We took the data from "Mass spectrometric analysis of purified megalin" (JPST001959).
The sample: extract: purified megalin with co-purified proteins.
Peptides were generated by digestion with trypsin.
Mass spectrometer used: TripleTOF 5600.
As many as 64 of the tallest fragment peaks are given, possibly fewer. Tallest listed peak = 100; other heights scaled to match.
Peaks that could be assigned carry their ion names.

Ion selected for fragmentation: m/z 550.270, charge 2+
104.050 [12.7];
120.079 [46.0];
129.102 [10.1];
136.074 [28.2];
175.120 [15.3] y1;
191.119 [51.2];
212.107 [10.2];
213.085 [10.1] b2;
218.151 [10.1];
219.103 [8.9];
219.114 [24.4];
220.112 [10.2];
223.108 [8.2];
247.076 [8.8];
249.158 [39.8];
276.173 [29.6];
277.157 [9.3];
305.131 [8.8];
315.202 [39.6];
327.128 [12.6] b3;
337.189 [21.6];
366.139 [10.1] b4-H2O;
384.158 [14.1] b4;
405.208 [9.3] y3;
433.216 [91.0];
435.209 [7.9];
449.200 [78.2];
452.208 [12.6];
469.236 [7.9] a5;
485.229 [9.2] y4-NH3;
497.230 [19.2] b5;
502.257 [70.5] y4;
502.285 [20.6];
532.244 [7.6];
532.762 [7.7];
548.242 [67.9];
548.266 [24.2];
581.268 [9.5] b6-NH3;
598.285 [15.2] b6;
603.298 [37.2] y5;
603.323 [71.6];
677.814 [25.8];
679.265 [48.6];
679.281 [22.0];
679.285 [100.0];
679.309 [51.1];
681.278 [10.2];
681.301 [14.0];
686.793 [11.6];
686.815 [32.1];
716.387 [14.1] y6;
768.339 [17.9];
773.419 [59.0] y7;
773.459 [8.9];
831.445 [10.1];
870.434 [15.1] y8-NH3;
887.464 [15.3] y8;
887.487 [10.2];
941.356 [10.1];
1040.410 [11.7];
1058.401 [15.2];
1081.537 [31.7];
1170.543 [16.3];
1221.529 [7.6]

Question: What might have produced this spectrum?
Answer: DPNGLTPETR
Match confidence: 0.99
Alternatives: none found

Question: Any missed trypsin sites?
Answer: It has none.